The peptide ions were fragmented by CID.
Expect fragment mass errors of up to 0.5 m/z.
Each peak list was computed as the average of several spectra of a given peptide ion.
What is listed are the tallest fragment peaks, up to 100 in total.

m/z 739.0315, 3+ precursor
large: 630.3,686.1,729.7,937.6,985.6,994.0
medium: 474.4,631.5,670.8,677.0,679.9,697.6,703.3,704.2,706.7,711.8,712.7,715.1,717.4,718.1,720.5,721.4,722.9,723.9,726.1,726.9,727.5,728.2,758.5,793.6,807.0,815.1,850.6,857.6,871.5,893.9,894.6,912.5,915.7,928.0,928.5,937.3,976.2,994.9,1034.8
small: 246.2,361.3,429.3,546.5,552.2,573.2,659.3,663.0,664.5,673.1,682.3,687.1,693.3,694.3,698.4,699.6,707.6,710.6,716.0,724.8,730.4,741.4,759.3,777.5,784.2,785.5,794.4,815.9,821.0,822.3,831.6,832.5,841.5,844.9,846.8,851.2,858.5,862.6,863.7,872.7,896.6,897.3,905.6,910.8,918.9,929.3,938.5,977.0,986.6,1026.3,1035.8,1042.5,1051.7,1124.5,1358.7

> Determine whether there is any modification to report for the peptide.
Modified: yes (oxidation on M12).

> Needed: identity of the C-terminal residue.
Lysine (K).

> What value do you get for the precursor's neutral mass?
Multiplying (m/z − 1.00728) by 3 gives a neutral mass of 2214.073 Da.

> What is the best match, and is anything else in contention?
LDLSSSDKYDSM[+15.9949]VQGVLDVK
Estimated confidence: confident, 99%

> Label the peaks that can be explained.
246.2 (y(2)) | 361.3 (y(3)) | 474.4 (y(4)) | 630.3 (y(6)) | 758.5 (y(7)) | 857.6 (y(8)) | 546.5 (y(10)^2+) | 807.0 (y(14)^2+) | 850.6 (y(15)^2+) | 893.9 (y(16)^2+) | 937.6 (y(17)^2+) | 994.0 (y(18)^2+) | 1051.7 (y(19)^2+) | 429.3 (b(4)) | 1124.5 (b(10)) | 1358.7 (b(12)) | 679.9 (b(12)^2+) | 729.7 (b(13)^2+) | 793.6 (b(14)^2+) | 871.5 (b(16)^2+) | 928.0 (b(17)^2+) | 985.6 (b(18)^2+) | 1034.8 (b(19)^2+) | 720.5 (b(13)-H2O^2+) | 858.5 (y(8) isotope)

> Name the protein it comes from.
Probable gamma-glutamyl phosphate reductase (pro1, Q9UT44), residues 71 to 90.